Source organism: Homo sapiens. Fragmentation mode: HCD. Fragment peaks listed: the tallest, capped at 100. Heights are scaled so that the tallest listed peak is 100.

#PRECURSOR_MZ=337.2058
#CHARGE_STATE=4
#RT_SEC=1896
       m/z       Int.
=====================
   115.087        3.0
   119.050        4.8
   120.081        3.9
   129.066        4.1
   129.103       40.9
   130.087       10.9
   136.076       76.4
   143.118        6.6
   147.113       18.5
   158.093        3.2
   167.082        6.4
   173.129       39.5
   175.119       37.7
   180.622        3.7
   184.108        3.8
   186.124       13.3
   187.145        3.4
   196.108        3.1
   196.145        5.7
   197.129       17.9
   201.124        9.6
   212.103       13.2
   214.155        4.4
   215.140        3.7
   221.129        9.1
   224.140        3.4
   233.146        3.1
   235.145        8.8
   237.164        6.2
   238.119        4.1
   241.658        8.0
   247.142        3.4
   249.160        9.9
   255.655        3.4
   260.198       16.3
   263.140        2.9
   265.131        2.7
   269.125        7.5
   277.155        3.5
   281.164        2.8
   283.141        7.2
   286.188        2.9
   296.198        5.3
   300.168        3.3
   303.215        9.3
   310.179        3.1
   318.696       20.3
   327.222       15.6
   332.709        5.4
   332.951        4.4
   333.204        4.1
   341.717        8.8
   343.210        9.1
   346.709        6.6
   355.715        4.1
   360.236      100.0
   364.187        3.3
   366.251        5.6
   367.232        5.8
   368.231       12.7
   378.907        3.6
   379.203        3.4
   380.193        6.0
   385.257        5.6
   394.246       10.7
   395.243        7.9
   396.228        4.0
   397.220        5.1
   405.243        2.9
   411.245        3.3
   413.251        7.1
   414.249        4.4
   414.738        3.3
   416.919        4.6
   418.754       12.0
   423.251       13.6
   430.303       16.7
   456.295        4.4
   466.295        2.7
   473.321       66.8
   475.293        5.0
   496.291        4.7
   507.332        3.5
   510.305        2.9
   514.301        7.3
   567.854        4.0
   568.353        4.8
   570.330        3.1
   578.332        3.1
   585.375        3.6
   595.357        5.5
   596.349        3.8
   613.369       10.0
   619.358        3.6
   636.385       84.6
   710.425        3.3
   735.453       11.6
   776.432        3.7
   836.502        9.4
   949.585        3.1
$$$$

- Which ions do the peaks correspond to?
  175.119 -> y1 +R; 303.215 -> y2 +K; 360.236 -> y3 +G; 180.622 -> y3++; 473.321 -> y4 +L; 237.164 -> y4++; 636.385 -> y5 +Y; 318.696 -> y5++; 735.453 -> y6 +V; 368.231 -> y6++; 836.502 -> y7 +T; 418.754 -> y7++; 949.585 -> y8 +L; 475.293 -> y8++; 567.854 -> y10++ +GK; 378.907 -> y10+++; 416.919 -> y11+++ +N; 212.103 -> b2 +PN; 269.125 -> b3 +G; 397.220 -> b4 +K; 510.305 -> b5 +L; 255.655 -> b5++; 710.425 -> b7 +TV; 355.715 -> b7++; 158.093 -> y1-NH3; 286.188 -> y2-NH3; 343.210 -> y3-NH3; 456.295 -> y4-NH3; 619.358 -> y5-NH3; 310.179 -> y5-NH3++; 466.295 -> y8-H2O++; 380.193 -> b4-NH3; 247.142 -> b5-NH3++; 346.709 -> b7-H2O++; 184.108 -> a2; 332.951 -> prec-NH3++++; 173.129 -> int. TV-CO; 186.124 -> int. GK; 187.145 -> int. LT-CO; 197.129 -> int. LT-H2O; 201.124 -> int. TV; 215.140 -> int. LT; 235.145 -> int. VY-CO; 249.160 -> int. YL-CO; 263.140 -> int. VY; 277.155 -> int. YL; 300.168 -> int. NGK; 364.187 -> int. TVY; 413.251 -> int. NGKL; 136.076 -> imm(Y); 333.204 -> prec-NH3++++ isotope; 568.353 -> y10++ isotope

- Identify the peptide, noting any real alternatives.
  PNGKLTVYLGKR
Assignment confidence: 99%

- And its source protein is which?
  Beta-arrestin-1 (ARRB1, P49407), residues 14 to 25.

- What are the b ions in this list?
  b2, b3, b4, b5 and b7.

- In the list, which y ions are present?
  y1, y2, y3, y4, y5, y6, y7, y8, y10 and y11.